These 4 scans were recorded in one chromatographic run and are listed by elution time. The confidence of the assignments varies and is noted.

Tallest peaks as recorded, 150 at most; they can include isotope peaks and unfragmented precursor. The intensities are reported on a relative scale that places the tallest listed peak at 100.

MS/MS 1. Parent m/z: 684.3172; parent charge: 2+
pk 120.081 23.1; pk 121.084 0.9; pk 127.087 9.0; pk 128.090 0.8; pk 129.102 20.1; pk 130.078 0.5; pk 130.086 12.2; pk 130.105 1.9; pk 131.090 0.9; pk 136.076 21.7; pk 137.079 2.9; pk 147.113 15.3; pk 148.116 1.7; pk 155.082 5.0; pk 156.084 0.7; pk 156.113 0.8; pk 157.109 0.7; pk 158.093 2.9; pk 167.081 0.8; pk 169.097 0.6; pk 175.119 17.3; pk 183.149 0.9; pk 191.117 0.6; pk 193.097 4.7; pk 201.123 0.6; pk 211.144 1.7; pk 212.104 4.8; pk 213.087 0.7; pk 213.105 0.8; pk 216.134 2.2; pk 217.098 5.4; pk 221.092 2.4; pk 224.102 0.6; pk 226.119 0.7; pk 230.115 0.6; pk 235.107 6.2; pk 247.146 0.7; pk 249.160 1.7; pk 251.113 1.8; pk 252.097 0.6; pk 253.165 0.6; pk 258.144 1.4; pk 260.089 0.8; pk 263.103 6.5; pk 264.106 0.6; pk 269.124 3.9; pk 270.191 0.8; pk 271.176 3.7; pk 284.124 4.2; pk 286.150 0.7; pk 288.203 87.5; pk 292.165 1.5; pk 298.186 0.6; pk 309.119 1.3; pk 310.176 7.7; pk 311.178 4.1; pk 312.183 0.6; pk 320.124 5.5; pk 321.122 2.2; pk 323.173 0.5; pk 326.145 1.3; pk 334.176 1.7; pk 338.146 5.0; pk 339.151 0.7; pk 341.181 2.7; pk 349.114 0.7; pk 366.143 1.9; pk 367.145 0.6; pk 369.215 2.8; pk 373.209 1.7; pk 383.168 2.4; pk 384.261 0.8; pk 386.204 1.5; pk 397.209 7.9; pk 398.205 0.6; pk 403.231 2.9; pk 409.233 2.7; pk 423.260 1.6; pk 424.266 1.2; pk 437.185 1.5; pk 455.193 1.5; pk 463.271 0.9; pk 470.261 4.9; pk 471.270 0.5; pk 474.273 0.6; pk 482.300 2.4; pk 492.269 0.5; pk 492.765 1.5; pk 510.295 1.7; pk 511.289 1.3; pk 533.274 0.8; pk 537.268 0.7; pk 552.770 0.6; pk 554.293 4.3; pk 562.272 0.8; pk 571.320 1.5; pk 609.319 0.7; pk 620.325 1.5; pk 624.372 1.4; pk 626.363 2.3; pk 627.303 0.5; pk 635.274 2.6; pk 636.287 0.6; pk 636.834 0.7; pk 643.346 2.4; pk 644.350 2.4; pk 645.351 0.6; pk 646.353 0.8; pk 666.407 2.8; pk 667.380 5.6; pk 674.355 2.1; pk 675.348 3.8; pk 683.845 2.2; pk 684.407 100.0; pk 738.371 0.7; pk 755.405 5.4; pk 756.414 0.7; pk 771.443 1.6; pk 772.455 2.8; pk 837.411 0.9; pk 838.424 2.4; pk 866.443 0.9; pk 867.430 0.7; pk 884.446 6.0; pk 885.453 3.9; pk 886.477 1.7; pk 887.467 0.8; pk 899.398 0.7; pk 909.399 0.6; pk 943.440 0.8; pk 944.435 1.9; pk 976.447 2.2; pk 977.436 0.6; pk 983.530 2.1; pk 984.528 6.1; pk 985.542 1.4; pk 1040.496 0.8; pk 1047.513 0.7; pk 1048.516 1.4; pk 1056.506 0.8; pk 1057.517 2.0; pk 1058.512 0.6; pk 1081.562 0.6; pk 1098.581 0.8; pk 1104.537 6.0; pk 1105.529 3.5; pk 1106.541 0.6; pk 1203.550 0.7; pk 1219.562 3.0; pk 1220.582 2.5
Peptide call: FDGYEERPPEK as its M+1 isotope
Reliability: 99%
Bond coverage: 9 of 10; Species: Treponema denticola
Matched peaks: F immonium = 120.081, F immonium 13C = 121.084, y1-H2O = 129.102, y1-NH3 = 130.086, y1-H2O 13C = 130.105, y1-NH3 13C = 131.090, Y immonium = 136.076, Y immonium 13C = 137.079, y1 = 147.113, y1 13C = 148.116, a2 = 235.107, y2-H2O = 258.144, b2 = 263.103, b2 13C = 264.106, b3 = 320.124, y3 = 373.209, y4 = 470.261, y9²⁺ = 552.770, y5 = 626.363, y6-NH3 = 738.371, y6 = 755.405, y6 13C = 756.414, y7-H2O = 866.443, y7-NH3 = 867.430, y7 = 884.446, y7 13C = 885.453, y8 = 1047.513, y8 13C = 1048.516, y9 = 1104.537, y10 = 1219.562

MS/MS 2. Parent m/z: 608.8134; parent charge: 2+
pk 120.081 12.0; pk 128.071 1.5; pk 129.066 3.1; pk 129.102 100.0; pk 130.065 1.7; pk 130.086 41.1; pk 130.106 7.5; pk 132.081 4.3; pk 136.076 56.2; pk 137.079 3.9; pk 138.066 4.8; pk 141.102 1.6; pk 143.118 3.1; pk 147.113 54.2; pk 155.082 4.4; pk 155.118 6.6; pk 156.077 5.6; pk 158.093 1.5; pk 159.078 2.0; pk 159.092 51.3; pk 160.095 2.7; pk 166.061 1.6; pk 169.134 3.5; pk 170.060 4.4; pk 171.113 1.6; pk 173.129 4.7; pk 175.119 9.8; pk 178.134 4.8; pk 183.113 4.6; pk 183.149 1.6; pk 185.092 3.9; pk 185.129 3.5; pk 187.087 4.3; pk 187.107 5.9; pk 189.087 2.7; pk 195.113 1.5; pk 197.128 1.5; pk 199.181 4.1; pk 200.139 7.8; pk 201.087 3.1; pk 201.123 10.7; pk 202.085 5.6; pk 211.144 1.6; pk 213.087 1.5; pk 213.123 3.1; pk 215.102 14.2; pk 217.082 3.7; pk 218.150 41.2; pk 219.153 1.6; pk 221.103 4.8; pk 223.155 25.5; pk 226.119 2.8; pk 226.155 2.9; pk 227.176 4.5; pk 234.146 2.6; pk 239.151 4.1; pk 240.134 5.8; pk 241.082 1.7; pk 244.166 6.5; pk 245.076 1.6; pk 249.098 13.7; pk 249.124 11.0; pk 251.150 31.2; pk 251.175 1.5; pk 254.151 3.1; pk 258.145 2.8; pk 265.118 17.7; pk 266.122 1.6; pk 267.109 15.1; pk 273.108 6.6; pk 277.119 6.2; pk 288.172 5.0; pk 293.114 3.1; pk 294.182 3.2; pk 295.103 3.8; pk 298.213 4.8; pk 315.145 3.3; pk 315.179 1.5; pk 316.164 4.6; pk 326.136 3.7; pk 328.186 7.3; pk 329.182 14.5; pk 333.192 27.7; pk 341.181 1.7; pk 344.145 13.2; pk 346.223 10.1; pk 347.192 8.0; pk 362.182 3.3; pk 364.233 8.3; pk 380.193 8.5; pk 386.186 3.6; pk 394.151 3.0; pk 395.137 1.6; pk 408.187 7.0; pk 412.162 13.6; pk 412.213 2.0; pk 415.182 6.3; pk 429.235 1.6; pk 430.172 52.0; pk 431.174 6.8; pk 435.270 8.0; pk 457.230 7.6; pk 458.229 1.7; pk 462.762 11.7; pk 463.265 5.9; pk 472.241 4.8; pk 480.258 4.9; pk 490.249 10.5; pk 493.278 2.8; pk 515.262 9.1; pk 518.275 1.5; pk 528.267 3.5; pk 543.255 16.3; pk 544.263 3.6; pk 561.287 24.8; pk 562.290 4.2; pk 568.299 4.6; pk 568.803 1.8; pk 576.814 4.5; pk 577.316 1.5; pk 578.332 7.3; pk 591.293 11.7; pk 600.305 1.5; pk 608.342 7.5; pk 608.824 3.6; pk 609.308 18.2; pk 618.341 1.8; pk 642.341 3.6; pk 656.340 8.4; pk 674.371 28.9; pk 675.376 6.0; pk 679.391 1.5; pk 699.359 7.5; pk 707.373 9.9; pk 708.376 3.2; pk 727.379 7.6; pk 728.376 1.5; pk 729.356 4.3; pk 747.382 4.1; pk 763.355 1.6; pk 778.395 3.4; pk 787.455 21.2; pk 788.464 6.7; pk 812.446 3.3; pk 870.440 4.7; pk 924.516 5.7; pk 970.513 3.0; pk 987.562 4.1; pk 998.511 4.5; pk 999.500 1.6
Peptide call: YEHLIAE[+14.0157]EAK
Reliability: 90%
Error: -1.1 ppm; Bond coverage: 8 of 9; Species: Treponema denticola
Matched peaks: y1-H2O = 129.102, y1-NH3 = 130.086, y1-H2O 13C = 130.106, Y immonium = 136.076, Y immonium 13C = 137.079, y1 = 147.113, internal IA = 185.129, internal AE[+14.0157]-CO = 187.107, internal LI-CO = 199.181, y2-H2O = 200.139, internal EA = 201.087, y2-NH3 = 201.123, internal AE[+14.0157] = 215.102, y2 = 218.150, y2 13C = 219.153, internal HL-CO = 223.155, internal LI = 227.176, internal EH-H2O = 249.098, internal HL = 251.150, a2 = 265.118, a2 13C = 266.122, internal EH = 267.109, internal E[+14.0157]E = 273.108, b2 = 293.114, internal LIA = 298.213, internal AE[+14.0157]E-H2O = 326.136, internal IAE[+14.0157] = 328.186, y3-H2O = 329.182, internal AE[+14.0157]E = 344.145, y3 = 347.192, internal EHL-H2O = 362.182, internal HLI = 364.233, internal EHL = 380.193, b3-H2O = 412.162, internal AE[+14.0157]EA = 415.182, b3 = 430.172, b3 13C = 431.174, internal HLIA = 435.270, internal IAE[+14.0157]E = 457.230, internal IAE[+14.0157]E 13C = 458.229, y8²⁺ = 462.762, y8²⁺ 13C = 463.265, y4-H2O = 472.241, y4 = 490.249, internal EHLI = 493.278, a4 = 515.262, y9-H2O²⁺ = 518.275, b4 = 543.255, b4 13C = 544.263, y5 = 561.287, y5 13C = 562.290, p-NH3²⁺ = 600.305, b5 = 656.340, y6 = 674.371, y6 13C = 675.376, b6 = 727.379, b6 13C = 728.376, y7 = 787.455, y7 13C = 788.464, b7 = 870.440, y8 = 924.516

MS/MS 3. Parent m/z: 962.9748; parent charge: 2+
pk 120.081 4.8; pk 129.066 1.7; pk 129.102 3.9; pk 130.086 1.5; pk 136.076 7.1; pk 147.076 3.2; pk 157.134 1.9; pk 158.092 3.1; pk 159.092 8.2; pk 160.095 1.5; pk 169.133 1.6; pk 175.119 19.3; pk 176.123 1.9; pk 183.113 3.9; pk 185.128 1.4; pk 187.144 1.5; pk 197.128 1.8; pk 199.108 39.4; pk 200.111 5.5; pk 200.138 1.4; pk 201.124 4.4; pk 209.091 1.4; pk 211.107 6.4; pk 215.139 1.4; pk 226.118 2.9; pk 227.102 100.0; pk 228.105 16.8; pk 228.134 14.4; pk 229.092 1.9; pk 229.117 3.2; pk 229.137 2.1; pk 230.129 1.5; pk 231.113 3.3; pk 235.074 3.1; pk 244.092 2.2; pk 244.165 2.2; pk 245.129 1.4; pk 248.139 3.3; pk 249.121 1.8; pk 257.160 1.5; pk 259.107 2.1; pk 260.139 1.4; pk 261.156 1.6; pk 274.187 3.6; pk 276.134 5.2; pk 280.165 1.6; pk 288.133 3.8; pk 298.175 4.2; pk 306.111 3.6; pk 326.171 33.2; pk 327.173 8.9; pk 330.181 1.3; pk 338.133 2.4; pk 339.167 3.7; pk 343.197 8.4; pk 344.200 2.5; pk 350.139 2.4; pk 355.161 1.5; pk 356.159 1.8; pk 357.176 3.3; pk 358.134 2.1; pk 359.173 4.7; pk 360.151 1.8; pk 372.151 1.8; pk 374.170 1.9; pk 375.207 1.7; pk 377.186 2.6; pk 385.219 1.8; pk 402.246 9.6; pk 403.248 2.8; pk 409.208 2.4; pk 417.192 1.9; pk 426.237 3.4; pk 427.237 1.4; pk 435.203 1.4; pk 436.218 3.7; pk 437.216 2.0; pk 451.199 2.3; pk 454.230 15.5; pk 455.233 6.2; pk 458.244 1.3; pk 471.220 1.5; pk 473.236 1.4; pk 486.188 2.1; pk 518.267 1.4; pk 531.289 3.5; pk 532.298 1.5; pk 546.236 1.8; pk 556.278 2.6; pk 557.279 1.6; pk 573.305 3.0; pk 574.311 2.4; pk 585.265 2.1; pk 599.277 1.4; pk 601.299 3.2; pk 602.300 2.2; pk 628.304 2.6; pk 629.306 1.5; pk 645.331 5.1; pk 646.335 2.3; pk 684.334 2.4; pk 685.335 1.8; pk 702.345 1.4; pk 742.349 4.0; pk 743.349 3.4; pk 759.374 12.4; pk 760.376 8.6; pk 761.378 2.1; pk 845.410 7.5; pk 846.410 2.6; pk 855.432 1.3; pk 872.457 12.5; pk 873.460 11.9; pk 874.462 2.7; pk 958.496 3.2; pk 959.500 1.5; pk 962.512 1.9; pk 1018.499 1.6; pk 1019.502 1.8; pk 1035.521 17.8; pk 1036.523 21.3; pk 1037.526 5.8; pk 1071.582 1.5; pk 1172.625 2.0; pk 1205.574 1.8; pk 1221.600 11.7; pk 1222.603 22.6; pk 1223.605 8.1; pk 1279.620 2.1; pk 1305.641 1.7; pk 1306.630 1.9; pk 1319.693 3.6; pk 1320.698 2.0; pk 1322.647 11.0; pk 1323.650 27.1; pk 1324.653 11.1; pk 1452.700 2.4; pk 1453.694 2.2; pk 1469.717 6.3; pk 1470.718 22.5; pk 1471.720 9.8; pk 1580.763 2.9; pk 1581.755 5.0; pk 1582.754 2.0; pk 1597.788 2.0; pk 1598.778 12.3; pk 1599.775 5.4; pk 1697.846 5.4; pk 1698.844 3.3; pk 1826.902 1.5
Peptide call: SM[+15.9949]AAEVFTLLPTEQQSR as its M+1 isotope
Reliability: 45%
Matched peaks: F immonium = 120.081, y1-NH3 = 158.092, y1 = 175.119, y1 13C = 176.123, b2 = 235.074, b3 = 306.111, y4 = 518.267, y7 = 845.410, y7 13C = 846.410, y8 = 958.496, y8 13C = 959.500, y9 = 1071.582, y10 = 1172.625, y11 = 1319.693, y11 13C = 1320.698

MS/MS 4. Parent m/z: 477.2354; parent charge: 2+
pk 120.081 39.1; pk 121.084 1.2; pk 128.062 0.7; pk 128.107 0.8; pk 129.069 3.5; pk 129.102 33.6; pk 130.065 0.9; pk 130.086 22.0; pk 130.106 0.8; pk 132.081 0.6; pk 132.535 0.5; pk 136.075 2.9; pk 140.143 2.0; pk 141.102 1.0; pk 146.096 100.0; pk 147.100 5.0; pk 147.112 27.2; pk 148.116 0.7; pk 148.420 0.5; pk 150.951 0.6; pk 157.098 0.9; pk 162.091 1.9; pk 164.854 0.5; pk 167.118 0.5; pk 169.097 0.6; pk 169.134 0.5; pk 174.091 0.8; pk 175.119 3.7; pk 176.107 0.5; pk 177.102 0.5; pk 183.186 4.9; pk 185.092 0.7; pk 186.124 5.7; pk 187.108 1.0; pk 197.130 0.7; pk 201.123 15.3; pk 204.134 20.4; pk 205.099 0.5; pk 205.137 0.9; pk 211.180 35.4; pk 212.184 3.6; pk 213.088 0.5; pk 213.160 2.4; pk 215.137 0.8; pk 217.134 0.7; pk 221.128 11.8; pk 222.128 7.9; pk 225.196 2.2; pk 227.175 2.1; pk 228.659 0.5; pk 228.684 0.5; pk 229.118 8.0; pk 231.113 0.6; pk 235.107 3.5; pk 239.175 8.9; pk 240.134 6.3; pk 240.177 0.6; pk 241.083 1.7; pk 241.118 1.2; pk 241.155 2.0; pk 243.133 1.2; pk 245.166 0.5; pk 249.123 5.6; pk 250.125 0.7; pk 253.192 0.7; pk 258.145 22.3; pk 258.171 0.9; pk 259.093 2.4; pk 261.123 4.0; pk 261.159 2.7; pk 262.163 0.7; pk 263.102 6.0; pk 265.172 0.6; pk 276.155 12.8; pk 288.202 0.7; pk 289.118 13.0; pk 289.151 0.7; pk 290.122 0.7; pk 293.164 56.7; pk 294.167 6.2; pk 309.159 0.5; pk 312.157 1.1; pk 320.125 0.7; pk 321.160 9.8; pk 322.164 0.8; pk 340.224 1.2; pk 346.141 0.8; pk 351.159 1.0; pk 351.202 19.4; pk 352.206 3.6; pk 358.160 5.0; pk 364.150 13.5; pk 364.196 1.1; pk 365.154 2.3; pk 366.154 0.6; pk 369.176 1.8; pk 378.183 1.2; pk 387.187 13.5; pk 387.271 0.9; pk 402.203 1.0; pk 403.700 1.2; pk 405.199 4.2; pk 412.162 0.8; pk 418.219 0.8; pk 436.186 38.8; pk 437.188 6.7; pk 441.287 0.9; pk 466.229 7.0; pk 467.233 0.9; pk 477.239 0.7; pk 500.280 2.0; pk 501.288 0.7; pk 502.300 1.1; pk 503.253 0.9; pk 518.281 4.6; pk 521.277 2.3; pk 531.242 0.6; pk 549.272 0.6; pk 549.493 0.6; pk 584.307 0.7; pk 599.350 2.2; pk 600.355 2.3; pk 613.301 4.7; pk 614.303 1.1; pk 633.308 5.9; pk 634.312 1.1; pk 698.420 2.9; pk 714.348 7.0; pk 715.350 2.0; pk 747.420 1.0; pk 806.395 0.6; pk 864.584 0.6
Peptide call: [+26.0157]-FFDIEEK
Reliability: 90%
Error: +2.1 ppm; Bond coverage: 6 of 6; Species: Treponema denticola
Matched peaks: F immonium = 120.081, F immonium 13C = 121.084, y1-H2O = 129.102, y1-NH3 = 130.086, y1-H2O 13C = 130.106, a1 = 146.096, a1 13C = 147.100, y1 = 147.112, y1 13C = 148.116, b1 = 174.091, internal DI-CO = 201.123, internal IE-CO = 215.137, internal DI = 229.118, internal FD-CO = 235.107, internal EE-H2O = 241.083, internal IE = 243.133, y2-H2O = 258.145, internal EE = 259.093, internal FD = 263.102, y2 = 276.155, a2 = 293.164, a2 13C = 294.167, b2 = 321.160, b2 13C = 322.164, internal DIE = 358.160, y3-H2O = 387.187, y3 = 405.199, b3 = 436.186, b3 13C = 437.188, y4 = 518.281, a4 = 521.277, b4 = 549.272, y5 = 633.308, y5 13C = 634.312

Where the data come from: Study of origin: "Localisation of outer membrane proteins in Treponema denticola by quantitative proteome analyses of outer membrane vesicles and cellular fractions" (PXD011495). Organism of origin: Treponema denticola ATCC 35405. Experimental condition: strain: ATCC 35405. Proteins were digested with trypsin. The data come from Q Exactive.